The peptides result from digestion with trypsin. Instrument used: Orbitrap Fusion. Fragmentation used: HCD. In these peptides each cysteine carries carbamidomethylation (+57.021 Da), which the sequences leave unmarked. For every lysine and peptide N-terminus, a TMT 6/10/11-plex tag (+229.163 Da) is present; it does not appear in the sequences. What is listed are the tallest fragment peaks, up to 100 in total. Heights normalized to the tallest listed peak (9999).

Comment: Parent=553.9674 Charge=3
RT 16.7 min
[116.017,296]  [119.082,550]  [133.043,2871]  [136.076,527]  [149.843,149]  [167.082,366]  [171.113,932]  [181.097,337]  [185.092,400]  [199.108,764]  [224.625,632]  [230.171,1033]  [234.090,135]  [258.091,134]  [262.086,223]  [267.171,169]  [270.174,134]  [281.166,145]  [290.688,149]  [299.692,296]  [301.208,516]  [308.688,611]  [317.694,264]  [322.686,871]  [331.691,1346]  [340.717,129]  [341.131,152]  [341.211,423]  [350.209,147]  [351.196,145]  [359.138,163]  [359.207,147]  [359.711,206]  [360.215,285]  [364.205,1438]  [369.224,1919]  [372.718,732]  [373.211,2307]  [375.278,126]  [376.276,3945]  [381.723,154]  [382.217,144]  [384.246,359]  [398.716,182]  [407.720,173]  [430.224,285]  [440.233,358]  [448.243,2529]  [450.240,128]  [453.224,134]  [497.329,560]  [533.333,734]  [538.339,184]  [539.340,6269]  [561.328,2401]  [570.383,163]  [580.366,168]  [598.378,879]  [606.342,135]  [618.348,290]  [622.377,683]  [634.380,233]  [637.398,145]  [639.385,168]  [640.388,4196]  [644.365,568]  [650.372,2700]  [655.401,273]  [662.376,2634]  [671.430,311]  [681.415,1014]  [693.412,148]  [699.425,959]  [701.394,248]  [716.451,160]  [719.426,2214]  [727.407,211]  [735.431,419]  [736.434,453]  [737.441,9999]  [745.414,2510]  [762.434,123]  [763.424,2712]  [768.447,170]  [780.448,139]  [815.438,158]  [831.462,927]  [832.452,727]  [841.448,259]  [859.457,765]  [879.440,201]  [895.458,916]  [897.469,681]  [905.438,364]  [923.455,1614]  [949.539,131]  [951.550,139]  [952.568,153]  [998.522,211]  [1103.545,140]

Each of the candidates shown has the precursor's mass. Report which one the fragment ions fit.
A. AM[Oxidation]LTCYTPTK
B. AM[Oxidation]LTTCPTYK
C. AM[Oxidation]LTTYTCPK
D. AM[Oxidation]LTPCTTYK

The peptide is AM[Oxidation]LTTCPTYK (B). Count of matched b and y ions: 6 for A, 14 for B, 8 for C and 9 for D.

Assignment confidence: 0.99
Annotated peaks:
133.043: immonium C(cam)
136.076: immonium Y
171.113: internal PT-CO
181.097: internal PT-H2O
199.108: internal PT
230.171: whole tag
234.090: internal TC-CO
258.091: internal CP
262.086: internal TC
270.174: y2++
301.208: b1
341.131: internal TCP-H2O
359.138: internal TCP
360.215: y4-H2O++
369.224: y4++
376.276: y1
384.246: b2-CH4SO
440.233: y5-H2O++
448.243: b2
497.329: b3-CH4SO
533.333: a3
539.340: y2
561.328: b3
598.378: b4-CH4SO
622.377: y3-H2O
634.380: a4
640.388: y3
644.365: b4-H2O
662.376: b4
699.425: b5-CH4SO
719.426: y4-H2O
735.431: a5
737.441: y4
745.414: b5-H2O
763.424: b5
859.457: b6-CH4SO
895.458: a6
897.469: y5
905.438: b6-H2O
923.455: b6
998.522: y6
1103.545: b8-H2O